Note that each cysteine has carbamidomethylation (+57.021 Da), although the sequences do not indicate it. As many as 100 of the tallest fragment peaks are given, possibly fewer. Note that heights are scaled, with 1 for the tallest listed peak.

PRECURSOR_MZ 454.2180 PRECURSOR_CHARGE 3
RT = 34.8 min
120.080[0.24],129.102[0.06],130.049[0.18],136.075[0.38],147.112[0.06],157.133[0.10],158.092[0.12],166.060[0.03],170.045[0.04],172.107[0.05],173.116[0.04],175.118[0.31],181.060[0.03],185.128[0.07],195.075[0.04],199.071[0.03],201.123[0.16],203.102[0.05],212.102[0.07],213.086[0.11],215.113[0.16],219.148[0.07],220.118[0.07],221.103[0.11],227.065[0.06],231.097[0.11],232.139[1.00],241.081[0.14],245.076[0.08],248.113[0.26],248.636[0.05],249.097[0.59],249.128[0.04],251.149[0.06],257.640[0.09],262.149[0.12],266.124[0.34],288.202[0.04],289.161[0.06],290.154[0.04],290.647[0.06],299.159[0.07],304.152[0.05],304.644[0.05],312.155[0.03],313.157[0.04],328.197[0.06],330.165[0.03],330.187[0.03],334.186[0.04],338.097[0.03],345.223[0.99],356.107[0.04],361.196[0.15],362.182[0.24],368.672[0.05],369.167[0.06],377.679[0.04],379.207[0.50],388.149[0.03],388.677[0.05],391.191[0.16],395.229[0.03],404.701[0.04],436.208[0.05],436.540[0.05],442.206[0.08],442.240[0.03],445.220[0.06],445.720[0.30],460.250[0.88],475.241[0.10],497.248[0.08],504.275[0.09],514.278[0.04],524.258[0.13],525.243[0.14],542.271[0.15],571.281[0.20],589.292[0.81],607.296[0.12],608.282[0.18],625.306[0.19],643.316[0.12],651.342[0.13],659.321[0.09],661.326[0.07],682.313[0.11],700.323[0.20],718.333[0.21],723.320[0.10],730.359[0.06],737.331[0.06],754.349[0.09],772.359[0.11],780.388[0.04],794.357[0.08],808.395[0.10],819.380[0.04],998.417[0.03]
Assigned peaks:
| m/z | ion |
|---|---|
| 175.118 | y1 |
| 232.139 | y2 |
| 345.223 | y3 |
| 173.116 | y3^2+ |
| 460.250 | y4 |
| 589.292 | y5 |
| 718.333 | y6 |
| 819.380 | y7 |
| 266.124 | b2 |
| 379.207 | b3 |
| 542.271 | b4 |
| 643.316 | b5 |
| 772.359 | b6 |
| 158.092 | y1-17 |
| 215.113 | y2-17 |
| 328.197 | y3-17 |
| 442.240 | y4-18 |
| 571.281 | y5-18 |
| 700.323 | y6-18 |
| 608.282 | y10-17^2+ |
| 248.113 | b2-18 |
| 249.097 | b2-17 |
| 361.196 | b3-18 |
| 362.182 | b3-17 |
| 524.258 | b4-18 |
| 525.243 | b4-17 |
| 625.306 | b5-18 |
| 313.157 | b5-18^2+ |
| 754.349 | b6-18 |
| 377.679 | b6-18^2+ |
| 998.417 | b8-18 |
| 514.278 | a4 |
| 203.102 | int TE-28 |
| 213.086 | int TE-18 |
| 227.065 | int ED-18 |
| 231.097 | int TE |
| 245.076 | int ED |
| 251.149 | int HL |
| 136.075 | immonium Y |
Potential peptides:
1. QHLYTEEDIGR (0.99)
Theoretical neutral mass: 1359.6419 Da
Precursor mass error: -7.1 ppm
Explained intensity: 67%
Cleavages seen: 9 of 10
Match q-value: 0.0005
Source protein: Putative molybdopterin biosynthesis protein MoeB (NVIE_020560, A0A060HS36)
Location: 165-175
Organism: Nitrososphaera viennensis
Neutral mass: 1359.632 Da
Order not shown by the fragments: Q1-H2

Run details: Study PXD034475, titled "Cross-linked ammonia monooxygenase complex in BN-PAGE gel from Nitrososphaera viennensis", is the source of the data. Derived from Nitrososphaera viennensis EN76. The study investigates the subunit composition and structure of the archaeal ammonia monooxygenase (AMO) complex. This dataset holds the in-gel DSSO cross-linking of the AMO band cut from a blue-native PAGE gel of Nitrososphaera viennensis membrane extracts, one sample measured with and without FAIMS at several compensation voltages. Conditions of this sample: strain: EN76; material: membrane protein complex (ammonia monooxygenase band); treatment: DSSO cross-linking; medium: freshwater medium with ammonium chloride and pyruvate, continuous culture; extract: DDM membrane extract, BN-PAGE band 7. The peptides come from proteins digested with trypsin. How were the spectra acquired? On Q Exactive HF, using HCD.